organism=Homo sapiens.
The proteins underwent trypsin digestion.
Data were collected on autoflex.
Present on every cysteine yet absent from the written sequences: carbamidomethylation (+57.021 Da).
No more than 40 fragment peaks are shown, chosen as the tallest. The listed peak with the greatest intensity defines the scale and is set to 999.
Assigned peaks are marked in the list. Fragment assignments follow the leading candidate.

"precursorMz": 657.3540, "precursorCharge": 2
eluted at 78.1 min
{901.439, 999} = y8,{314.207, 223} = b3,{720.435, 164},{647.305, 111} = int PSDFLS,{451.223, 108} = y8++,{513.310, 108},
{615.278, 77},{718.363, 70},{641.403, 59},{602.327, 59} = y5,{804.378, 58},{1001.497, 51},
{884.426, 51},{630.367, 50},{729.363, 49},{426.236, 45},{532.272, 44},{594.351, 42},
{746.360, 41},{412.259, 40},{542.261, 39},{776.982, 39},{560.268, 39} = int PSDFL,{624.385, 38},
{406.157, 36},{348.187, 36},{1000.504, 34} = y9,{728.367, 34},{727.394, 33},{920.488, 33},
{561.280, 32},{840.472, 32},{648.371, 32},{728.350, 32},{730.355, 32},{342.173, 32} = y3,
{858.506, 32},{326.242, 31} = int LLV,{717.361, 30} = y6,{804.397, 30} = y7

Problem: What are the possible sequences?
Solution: SLLVPSDFLSVH
Confidence: secure, 99%
Alternatives: none

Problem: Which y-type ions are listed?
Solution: y3, y5, y6, y7, y8 and y9.